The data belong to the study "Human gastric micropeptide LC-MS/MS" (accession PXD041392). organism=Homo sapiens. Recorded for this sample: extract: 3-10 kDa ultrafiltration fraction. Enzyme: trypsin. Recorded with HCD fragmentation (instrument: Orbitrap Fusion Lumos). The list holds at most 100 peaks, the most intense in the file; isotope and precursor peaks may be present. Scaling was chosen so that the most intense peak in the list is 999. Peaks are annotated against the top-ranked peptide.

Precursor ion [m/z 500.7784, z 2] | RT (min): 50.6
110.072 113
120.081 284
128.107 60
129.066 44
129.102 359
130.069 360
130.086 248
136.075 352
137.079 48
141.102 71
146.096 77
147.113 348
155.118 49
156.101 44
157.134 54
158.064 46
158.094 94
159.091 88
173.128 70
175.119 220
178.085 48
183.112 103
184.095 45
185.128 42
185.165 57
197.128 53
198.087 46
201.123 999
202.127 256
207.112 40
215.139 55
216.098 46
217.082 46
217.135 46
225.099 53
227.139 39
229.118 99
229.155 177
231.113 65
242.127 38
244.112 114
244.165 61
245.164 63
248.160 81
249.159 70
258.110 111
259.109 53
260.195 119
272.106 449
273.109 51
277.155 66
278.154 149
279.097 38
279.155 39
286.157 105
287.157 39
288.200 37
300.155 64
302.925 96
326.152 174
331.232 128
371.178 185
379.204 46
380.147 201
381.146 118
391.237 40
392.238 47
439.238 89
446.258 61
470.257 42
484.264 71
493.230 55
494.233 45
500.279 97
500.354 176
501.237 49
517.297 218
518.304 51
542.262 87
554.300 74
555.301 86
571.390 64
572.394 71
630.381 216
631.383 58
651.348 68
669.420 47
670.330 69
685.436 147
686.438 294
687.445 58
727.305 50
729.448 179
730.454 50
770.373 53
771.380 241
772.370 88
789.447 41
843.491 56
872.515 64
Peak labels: y1-H2O = 129.102 | a1 = 130.069 | y1-NH3 = 130.086 | y1 = 147.113 | b1 = 158.064 | a2 = 244.112 | ADA internal = 258.110 | y2 = 260.195 | b2 = 272.106 | b2+i = 273.109 | LAD internal = 300.155 | y3 = 331.232 | b3 = 371.178 | y4 = 446.258 | b4 = 484.264 | y5 = 517.297 | y5+i = 518.304 | b5 = 555.301 | y6 = 630.381 | y6+i = 631.383 | b6 = 670.330 | y7 = 729.448 | y7+i = 730.454 | y8 = 843.491
Assignment: (+26.02)-MNVLADALK
Confidence: 0.90
PTMs: an acetaldehyde adduct on the N-terminus
Precursor mass error: -0.1 ppm
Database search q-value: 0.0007
From protein: Small ribosomal subunit protein uS8 (RPS15A, P62244)
Organism: Homo sapiens
Stretches of unproven order: none